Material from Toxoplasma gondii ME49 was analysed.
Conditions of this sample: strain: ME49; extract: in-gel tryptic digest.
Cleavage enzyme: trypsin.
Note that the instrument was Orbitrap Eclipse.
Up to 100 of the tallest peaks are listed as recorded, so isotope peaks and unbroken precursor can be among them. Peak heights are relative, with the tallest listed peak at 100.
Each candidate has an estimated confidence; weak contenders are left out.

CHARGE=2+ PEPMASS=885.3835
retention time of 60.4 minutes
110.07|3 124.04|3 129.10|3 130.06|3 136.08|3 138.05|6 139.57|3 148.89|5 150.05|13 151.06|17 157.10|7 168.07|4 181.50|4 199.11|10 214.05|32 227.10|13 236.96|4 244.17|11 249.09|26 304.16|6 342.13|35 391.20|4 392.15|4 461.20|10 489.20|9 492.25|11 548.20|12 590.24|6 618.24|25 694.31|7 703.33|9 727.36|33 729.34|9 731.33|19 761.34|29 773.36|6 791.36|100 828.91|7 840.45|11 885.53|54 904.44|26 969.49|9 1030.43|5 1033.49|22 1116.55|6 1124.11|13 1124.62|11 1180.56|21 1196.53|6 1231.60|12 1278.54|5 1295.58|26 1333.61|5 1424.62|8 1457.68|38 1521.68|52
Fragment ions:
791.36: y7
1521.68: y13
1457.68: y13-CH4SO
342.13: int PED
727.36: y7-CH4SO
761.34: y13++
904.44: y8
249.09: b2
1295.58: y11
618.24: int PEDFE
1033.49: y9
1180.56: y10
731.33: int PEDFEL
227.10: int PE
548.20: int PSDTM[Oxidation]
244.17: y2
492.25: y4
199.11: int PE-CO
489.20: int PEDF
969.49: y9-CH4SO
1424.62: y12
694.31: y6
773.36: y7-H2O
1116.55: y10-CH4SO
391.20: y3
392.15: int EDF
129.10: y1-H2O
First choice: TM[Oxidation]PEDFELPSDTM[Oxidation]PK
ID confidence: 99%
Mods: oxidation on M2 and oxidation on M13
Calculated mass: 1768.7536 Da
Intensity explained: 67%
Bonds covered: 11 of 14
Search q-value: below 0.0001
Protein: Cytochrome c oxidase subunit, putative (TGME49_209260, A0A125YN86)
Protein positions: 86-100
Species: Toxoplasma gondii
Measured neutral mass: 1768.752 Da
Order not shown by the fragments: T1-M2, S10-D11, P14-K15